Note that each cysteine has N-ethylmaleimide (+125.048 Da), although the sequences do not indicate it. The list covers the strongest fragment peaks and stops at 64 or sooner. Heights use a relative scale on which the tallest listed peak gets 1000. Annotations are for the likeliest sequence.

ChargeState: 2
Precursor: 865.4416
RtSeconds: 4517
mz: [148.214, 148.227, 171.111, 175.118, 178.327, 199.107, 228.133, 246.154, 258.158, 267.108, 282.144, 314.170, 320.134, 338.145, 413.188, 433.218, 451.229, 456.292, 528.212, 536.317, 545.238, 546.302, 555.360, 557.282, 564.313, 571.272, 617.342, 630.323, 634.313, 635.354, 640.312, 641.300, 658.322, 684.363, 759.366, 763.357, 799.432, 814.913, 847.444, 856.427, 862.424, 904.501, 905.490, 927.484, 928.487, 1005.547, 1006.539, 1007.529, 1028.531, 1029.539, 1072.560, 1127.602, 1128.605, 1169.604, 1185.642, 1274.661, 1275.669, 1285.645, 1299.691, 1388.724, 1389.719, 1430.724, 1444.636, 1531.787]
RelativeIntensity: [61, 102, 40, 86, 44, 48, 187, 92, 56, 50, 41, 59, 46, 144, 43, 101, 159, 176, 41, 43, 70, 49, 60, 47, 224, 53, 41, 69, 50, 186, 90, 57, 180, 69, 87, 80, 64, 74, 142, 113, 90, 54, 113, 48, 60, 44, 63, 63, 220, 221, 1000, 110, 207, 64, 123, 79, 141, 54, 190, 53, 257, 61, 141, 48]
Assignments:
  171.11 a2
  175.12 y1
  199.11 b2
  246.15 y2
  282.14 b3-H2O
  413.19 b4-H2O
  528.21 b5-NH3
  545.24 b5
  630.32 a6
  634.31 y6
  640.31 b6-H2O
  641.30 b6-NH3
  658.32 b6
  763.36 y7
  814.91 y15++
  856.43 parent-H2O++
  862.42 y8
  1072.56 y10
  1185.64 y11
  1299.69 y12
  1430.72 y13
  1531.79 y14
Top candidate: TPTMNLPIVESVSDAR
Conf.: 0.99
Chemical formula: C73H124N20O26S; Share of listed intensity explained: 39%; Cleavages seen: 11 of 15; Order taken from the database: P7-I8, S11-D14

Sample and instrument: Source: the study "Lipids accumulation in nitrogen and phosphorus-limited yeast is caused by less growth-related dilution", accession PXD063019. The study's record names Yarrowia lipolytica and Rhodotorula toruloides. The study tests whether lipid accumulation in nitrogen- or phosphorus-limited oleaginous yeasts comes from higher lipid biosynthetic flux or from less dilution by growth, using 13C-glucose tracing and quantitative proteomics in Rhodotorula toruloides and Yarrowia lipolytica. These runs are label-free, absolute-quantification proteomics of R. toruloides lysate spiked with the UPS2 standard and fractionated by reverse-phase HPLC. Sample conditions: strain: IFO0880; material: cells; method: label-free data-dependent acquisition, Orbitrap Fusion Lumos. Proteins were cut into peptides with trypsin. The experiment used HCD for fragmentation.